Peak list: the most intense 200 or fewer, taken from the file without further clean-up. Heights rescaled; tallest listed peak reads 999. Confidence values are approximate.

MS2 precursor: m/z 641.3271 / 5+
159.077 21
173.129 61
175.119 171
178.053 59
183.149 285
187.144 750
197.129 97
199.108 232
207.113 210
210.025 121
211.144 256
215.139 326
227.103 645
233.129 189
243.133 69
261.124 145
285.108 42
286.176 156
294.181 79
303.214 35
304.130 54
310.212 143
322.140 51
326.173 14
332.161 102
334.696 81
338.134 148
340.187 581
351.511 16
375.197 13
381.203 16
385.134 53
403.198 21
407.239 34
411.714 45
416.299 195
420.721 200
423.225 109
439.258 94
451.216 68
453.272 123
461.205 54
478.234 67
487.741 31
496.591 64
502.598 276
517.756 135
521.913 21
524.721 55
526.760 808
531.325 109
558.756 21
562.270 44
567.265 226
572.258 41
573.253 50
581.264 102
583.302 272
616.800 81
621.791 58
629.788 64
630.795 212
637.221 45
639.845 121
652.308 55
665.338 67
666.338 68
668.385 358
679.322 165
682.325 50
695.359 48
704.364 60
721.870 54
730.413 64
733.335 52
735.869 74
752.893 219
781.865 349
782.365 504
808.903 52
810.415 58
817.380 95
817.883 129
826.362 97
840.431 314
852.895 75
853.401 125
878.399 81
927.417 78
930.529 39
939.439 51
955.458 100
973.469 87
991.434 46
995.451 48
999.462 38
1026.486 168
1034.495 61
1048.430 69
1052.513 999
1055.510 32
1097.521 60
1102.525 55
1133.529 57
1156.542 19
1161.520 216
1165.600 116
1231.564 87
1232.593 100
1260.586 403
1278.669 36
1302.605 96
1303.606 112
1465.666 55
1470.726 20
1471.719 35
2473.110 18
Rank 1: YASIC[Carbamidomethyl]QMHGIVPIVEPEILPDGDHDLKR (prob. 99%)
Modifications: carbamidomethylation on C5
Elemental formula: C141H224N38O43S2
Theoretical neutral mass: 3201.5951 Da
Mass error: +1.3 ppm
Intensity explained: 60%
Cleavages seen: 17 of 27
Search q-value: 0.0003
Precursor neutral mass: 3201.599 Da
Stretches of unproven order: Y1-S3, I4-G9, V14-E15, E17-I18, G22-D23
Peaks accounted for: 175.119 (y1), 303.214 (y2), 416.299 (y3), 531.325 (y4), 668.385 (y5), 334.696 (y5 2+), 840.431 (y7), 420.721 (y7 2+), 955.458 (y8), 478.234 (y8 2+), 1052.513 (y9), 526.760 (y9 2+), 351.511 (y9 3+), 1165.600 (y10), 583.302 (y10 2+), 704.364 (y12 2+), 752.893 (y13 2+), 322.140 (b3), 1048.430 (b9), 524.721 (b9 2+), 1161.520 (b10), 581.264 (b10 2+), 1260.586 (b11), 630.795 (b11 2+), 679.322 (b12 2+), 1470.726 (b13), 735.869 (b13 2+), 411.714 (y7-H2O 2+), 1034.495 (y9-H2O), 517.756 (y9-H2O 2+), 695.359 (y12-H2O 2+), 808.903 (y14-NH3 2+), 304.130 (b3-H2O), 572.258 (b10-H2O 2+), 621.791 (b11-H2O 2+), 207.113 (a2), 1133.529 (a10), 1232.593 (a11), 159.077 (internal AS), 183.149 (internal PI-CO), 197.129 (internal VP), 199.108 (internal EP-CO), 211.144 (internal PI), 215.139 (internal EI-CO), 227.103 (internal EP), 243.133 (internal EI), 310.212 (internal IVP), 326.173 (internal VEP), 340.187 (internal PEI), 385.134 (internal PDGD), 407.239 (internal HGIV), 439.258 (internal PIVE), 453.272 (internal PEIL), 637.221 (internal PDGDHD), 1471.719 (b13 13C)

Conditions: Material from Salmo salar was analysed. The proteins were cleaved with trypsin. Instrument of acquisition: Q Exactive.